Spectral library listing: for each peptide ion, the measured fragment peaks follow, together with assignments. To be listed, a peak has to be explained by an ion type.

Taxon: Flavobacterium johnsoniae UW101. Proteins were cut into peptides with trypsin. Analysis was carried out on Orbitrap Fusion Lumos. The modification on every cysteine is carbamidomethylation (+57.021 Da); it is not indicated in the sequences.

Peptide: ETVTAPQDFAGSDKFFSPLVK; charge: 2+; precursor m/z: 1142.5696
#1 173.091 , 0.13 = int TA
#2 173.128 , 0.14 = int TV-CO
#3 183.112 , 0.23 = int TV-H2O
#4 183.148 , 0.15 = int PL-CO
#5 201.122 , 0.27 = int TV
#6 211.143 , 0.25 = int PL
#7 213.086 , 0.50 = b2-H2O
#8 226.118 , 0.57 = int PQ
#9 231.096 , 0.38 = b2
#10 246.180 , 0.44 = y2
#11 298.175 , 0.21 = int SPL
#12 310.211 , 0.20 = int PLV
#13 312.154 , 0.48 = b3-H2O
#14 341.144 , 1.00 = int PQD
#15 412.181 , 0.15 = int APQD
#16 413.202 , 0.60 = b4-H2O
#17 431.212 , 0.16 = b4
#18 456.316 , 0.87 = y4
#19 484.238 , 0.24 = b5-H2O
#20 488.212 , 0.25 = int PQDF
#21 543.348 , 0.40 = y5
#22 559.248 , 0.25 = int PQDFA
#23 690.416 , 0.26 = y6
#24 837.483 , 0.23 = y7
#25 891.952 , 0.37 = y16++
#26 965.577 , 0.41 = y8
#27 1080.605 , 0.15 = y9
#28 1167.629 , 0.13 = y10
#29 1224.652 , 0.60 = y11
#30 1295.690 , 0.41 = y12
#31 1442.757 , 0.32 = y13
#32 1557.784 , 0.22 = y14
#33 1558.786 , 0.24 = y14 13C
#34 1765.885 , 0.12 = y16-NH3
#35 1782.892 , 0.57 = y16
Certainty: 99%

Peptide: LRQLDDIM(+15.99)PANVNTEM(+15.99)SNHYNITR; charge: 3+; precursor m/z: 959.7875
#1 169.096 , 0.14 = int PA
#2 175.118 , 0.14 = y1
#3 253.163 , 0.12 = b2-NH3
#4 259.138 , 0.14 = y2-NH3
#5 276.165 , 0.11 = y2
#6 283.139 , 0.27 = int PAN
#7 503.289 , 0.20 = y4
#8 511.335 , 0.14 = b4
#9 626.358 , 0.39 = b5
#10 666.354 , 0.28 = y5
#11 741.385 , 1.00 = b6
#12 803.412 , 0.17 = y6
#13 826.475 , 0.14 = a7
#14 854.469 , 0.47 = b7
#15 917.457 , 0.19 = y7
#16 937.505 , 0.50 = b8-CH4SO
#17 1001.503 , 0.54 = b8
#18 1004.487 , 0.25 = y8
#19 1087.517 , 0.20 = y9-CH4SO
#20 1219.635 , 0.18 = b11-CH4SO
#21 1317.612 , 0.23 = y11-CH4SO
#22 1431.647 , 0.41 = y12-CH4SO
#23 1644.758 , 0.21 = y14-CH4SO
Certainty: 99%